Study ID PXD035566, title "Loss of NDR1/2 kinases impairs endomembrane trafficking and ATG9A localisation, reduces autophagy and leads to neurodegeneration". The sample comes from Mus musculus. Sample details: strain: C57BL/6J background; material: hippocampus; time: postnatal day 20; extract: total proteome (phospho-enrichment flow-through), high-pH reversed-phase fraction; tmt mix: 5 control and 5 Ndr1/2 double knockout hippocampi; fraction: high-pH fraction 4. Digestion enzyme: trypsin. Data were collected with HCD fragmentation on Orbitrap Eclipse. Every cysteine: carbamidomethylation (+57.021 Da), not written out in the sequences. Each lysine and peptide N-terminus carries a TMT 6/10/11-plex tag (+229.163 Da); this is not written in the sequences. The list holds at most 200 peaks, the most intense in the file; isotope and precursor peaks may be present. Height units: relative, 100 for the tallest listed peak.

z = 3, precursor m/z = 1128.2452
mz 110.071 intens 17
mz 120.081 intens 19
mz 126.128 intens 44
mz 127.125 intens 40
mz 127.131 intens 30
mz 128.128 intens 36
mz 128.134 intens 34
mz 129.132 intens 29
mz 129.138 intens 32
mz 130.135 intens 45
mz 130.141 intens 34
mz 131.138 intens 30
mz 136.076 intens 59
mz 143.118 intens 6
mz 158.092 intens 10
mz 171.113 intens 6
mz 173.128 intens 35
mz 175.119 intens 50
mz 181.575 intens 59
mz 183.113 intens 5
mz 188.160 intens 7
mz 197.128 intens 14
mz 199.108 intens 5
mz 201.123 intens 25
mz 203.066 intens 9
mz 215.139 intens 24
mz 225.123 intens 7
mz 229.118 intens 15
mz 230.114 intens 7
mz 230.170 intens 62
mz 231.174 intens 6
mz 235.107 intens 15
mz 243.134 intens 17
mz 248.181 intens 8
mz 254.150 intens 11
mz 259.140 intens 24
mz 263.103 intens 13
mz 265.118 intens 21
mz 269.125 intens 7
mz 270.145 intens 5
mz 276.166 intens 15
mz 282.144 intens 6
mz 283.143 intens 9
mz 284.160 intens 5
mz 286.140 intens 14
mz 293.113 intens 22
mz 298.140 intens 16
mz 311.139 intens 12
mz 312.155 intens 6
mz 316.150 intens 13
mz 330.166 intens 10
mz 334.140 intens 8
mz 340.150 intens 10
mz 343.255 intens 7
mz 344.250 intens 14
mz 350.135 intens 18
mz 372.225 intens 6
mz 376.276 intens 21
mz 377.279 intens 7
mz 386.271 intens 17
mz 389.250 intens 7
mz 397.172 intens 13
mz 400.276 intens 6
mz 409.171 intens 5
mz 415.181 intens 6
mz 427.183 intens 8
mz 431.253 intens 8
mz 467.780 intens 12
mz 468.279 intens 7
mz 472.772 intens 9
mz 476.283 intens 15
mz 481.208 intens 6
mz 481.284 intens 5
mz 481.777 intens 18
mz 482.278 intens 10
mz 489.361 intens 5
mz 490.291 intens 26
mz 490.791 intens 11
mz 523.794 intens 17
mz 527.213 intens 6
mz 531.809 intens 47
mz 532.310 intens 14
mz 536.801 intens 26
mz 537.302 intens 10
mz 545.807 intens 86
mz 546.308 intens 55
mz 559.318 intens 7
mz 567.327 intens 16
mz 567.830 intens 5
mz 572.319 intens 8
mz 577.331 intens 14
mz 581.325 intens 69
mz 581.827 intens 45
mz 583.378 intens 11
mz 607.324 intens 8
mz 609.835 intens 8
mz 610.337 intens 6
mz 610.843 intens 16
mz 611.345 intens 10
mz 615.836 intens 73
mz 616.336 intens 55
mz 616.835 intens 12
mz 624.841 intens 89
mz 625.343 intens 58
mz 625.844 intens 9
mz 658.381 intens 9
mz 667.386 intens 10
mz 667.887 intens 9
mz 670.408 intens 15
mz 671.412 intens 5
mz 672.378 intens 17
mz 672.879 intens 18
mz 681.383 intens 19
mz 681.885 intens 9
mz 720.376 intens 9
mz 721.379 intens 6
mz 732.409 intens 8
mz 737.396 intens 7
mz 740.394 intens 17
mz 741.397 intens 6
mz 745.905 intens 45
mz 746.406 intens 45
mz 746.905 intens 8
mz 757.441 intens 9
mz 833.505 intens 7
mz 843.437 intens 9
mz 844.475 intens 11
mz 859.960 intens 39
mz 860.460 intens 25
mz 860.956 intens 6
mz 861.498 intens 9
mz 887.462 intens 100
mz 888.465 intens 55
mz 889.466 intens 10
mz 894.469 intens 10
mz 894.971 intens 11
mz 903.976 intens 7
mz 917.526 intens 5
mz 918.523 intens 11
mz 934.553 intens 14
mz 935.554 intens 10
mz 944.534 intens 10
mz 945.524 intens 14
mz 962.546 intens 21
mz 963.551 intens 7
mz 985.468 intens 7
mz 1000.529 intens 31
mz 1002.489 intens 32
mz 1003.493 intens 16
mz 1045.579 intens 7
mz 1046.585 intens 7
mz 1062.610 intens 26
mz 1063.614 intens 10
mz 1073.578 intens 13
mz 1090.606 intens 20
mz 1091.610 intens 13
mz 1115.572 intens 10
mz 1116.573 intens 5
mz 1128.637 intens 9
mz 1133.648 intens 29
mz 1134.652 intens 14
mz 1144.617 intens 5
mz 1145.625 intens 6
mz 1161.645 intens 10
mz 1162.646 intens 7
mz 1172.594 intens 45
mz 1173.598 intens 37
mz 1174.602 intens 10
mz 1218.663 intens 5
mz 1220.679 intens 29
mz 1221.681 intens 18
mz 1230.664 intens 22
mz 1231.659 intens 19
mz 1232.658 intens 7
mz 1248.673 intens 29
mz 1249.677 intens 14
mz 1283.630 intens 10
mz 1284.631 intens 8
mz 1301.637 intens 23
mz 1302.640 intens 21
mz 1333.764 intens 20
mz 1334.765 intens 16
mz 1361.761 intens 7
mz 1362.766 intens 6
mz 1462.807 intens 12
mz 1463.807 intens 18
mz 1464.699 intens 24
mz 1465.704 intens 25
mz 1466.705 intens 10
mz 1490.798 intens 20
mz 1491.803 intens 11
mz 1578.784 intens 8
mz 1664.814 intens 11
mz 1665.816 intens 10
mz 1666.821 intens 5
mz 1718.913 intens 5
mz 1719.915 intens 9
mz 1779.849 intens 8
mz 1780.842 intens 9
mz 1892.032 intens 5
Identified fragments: y1+ (175.119), y2+ (276.166), y3+ (389.250), y4+ (476.283), y5+ (577.331), y6+ (740.394), y7+ (887.462), y8+ (1002.489), y9+ (1115.572), y10+ (1172.594), y11+ (1301.637), y12+ (1464.699), y14+ (1664.814), y15+ (1779.849), b1+ (386.271), b6+ (861.498), b6++ (431.253), b7+ (962.546), b7++ (481.777), b8+ (1090.606), b8++ (545.807), b9+ (1161.645), b9++ (581.325), b10+ (1248.673), b10++ (624.841), b11+ (1361.761), b11++ (681.383), b12+ (1490.798), b12++ (745.905), b14+ (1718.913), b14++ (859.960), y1-NH3+ (158.092), y2-NH3+ (259.140), y3-NH3+ (372.225), y5-H2O+ (559.318), y8-NH3+ (985.468), y11-H2O+ (1283.630), b3-NH3+ (583.378), b4-NH3+ (670.408), b5-NH3+ (757.441), b6-NH3+ (844.475), b7-H2O+ (944.534), b7-NH3+ (945.524), b7-H2O++ (472.772), b8-NH3+ (1073.578), b8-H2O++ (536.801), b9-NH3+ (1144.617), b9-H2O++ (572.319), b10-H2O+ (1230.664), b10-H2O++ (615.836), b11-H2O++ (672.378), b12-NH3++ (737.396), b15-H2O++ (894.469), a6+ (833.505), a7+ (934.553), a8+ (1062.610), a9+ (1133.648), a10+ (1220.679), a11+ (1333.764), a12+ (1462.807), int. GI-CO (143.118), int. GI (171.113), int. LS-CO (173.128), int. LS-H2O (183.113), int. TL-H2O (197.128), int. LS (201.123), int. DS (203.066), int. TL (215.139), int. IE-H2O (225.123), int. ID (229.118), int. TQ (230.114), int. DF-CO (235.107), int. IE (243.134), int. DF (263.103), int. YT (265.118), int. FY-CO (283.143), int. GID (286.140), int. YE (293.113), int. IDS-H2O (298.140), int. FY (311.139), int. SIE-H2O (312.155), int. IDS (316.150), int. SIE (330.166), int. YEG (350.135), int. EGID (415.181), int. DFYT (527.213), Imm-F (120.081), Imm-Y (136.076), whole tag (230.170), tag reporter (126.128), tag reporter (127.125), tag reporter (127.131), tag reporter (128.128), tag reporter (128.134), tag reporter (129.132), tag reporter (129.138), tag reporter (130.135), tag reporter (130.141), tag reporter (131.138), whole tag isotope (231.174), b7++ isotope (482.278), b8-H2O++ isotope (537.302), b8++ isotope (546.308), b9++ isotope (581.827), b10-H2O++ isotope (616.336), b10-H2O++ 2nd isotope (616.835), b10++ isotope (625.343), b10++ 2nd isotope (625.844), b4-NH3+ isotope (671.412), b11-H2O++ isotope (672.879), b11++ isotope (681.885), y6+ isotope (741.397), b12++ isotope (746.406), b12++ 2nd isotope (746.905), b14++ isotope (860.460), b14++ 2nd isotope (860.956), y7+ isotope (888.465), y7+ 2nd isotope (889.466), b15-H2O++ isotope (894.971), a7+ isotope (935.554), b7+ isotope (963.551), y8+ isotope (1003.493), a8+ isotope (1063.614), b8+ isotope (1091.610), y9+ isotope (1116.573), a9+ isotope (1134.652), b9-NH3+ isotope (1145.625), b9+ isotope (1162.646), y10+ isotope (1173.598), y10+ 2nd isotope (1174.602), a10+ isotope (1221.681), b10-H2O+ isotope (1231.659), b10-H2O+ 2nd isotope (1232.658), b10+ isotope (1249.677), y11-H2O+ isotope (1284.631), y11+ isotope (1302.640), a11+ isotope (1334.765), b11+ isotope (1362.766), a12+ isotope (1463.807), y12+ isotope (1465.704), y12+ 2nd isotope (1466.705), b12+ isotope (1491.803), y14+ isotope (1665.816), y14+ 2nd isotope (1666.821), b14+ isotope (1719.915), y15+ isotope (1780.842)
Shortlist:
* RTLSSSTQASIEIDSLYEGIDFYTSITR | secure, 99%
Precursor error: -0.2 ppm | Explained intensity: 83% | Bond coverage: 22 of 27 | Neutral mass: 3381.714 Da | Stretches of unproven order: T2-S6, S15-L16